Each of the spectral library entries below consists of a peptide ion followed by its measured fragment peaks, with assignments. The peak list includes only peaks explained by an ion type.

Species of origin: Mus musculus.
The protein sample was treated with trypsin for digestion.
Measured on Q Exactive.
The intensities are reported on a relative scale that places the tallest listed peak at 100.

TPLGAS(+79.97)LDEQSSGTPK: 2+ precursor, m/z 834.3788
129.102;30 "y1-18"
147.113;14 "y1"
171.112;52 "a2"
181.097;3 "b2-18"
183.149;23 "internal PL-28"
199.107;45 "b2"
211.144;17 "internal PL"
226.154;23 "y2-18"
240.097;6 "internal EQ-18"
244.165;84 "y2"
258.108;3 "internal EQ"
268.165;12 "internal PLG"
294.181;23 "b3-18"
312.191;27 "b3"
339.202;10 "internal PLGA"
345.212;3 "y3"
351.200;4 "b4-18"
369.212;17 "b4"
384.225;6 "y4-18"
412.256;6 "a5"
422.238;11 "b5-18"
440.250;11 "b5"
489.266;11 "y5"
509.273;10 "b6-98"
576.298;22 "y6"
686.342;22 "y7-18"
704.354;13 "y7"
734.866;49 "y15-98^2"
785.391;51 "precursor-98^2"
815.389;13 "y8-18"
930.423;10 "y9-18"
948.422;37 "y9"
1061.518;17 "y10"
1130.530;36 "y11-98"
1201.563;33 "y12-98"
1258.587;100 "y13-98"
1371.670;35 "y14-98"
Probability correct: 99%